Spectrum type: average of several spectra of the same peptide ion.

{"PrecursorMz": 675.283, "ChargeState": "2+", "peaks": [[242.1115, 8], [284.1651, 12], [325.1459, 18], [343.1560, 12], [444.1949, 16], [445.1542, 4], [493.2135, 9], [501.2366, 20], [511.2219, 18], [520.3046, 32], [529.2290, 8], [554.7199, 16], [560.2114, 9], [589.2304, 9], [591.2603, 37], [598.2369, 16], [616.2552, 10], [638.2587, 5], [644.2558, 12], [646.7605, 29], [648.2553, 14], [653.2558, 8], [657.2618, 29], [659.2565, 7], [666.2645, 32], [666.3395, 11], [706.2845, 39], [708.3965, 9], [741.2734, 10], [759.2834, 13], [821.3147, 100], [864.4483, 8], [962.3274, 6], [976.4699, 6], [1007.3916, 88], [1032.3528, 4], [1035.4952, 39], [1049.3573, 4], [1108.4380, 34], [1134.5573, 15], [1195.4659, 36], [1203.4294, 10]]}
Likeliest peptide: GPSTWDDFC(+57.02)HK
Confidence in the match: 99%
Mods: carbamidomethylation on C9
Monoisotopic mass: 1348.5506 Da
Cleavages seen: 10 of 10
Order not fixed by the main ion series: none
Assignments: 284.1651 y2, 444.1949 y3, 591.2603 y4, 706.2845 y5, 821.3147 y6, 1007.3916 y7, 1108.4380 y8, 554.7199 y8^2+, 1195.4659 y9, 598.2369 y9^2+, 646.7605 y10^2+, 242.1115 b3, 343.1560 b4, 529.2290 b5, 644.2558 b6, 759.2834 b7, 1203.4294 b10, 589.2304 y9-H2O^2+, 325.1459 b4-H2O, 511.2219 b5-H2O, 741.2734 b7-H2O, 501.2366 a5, 616.2552 a6, 666.2645 parent-H2O^2+, 445.1542 int(FC(+57.02)H)

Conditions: Source organism: Zea mays. MS/MS fragmentation: CID.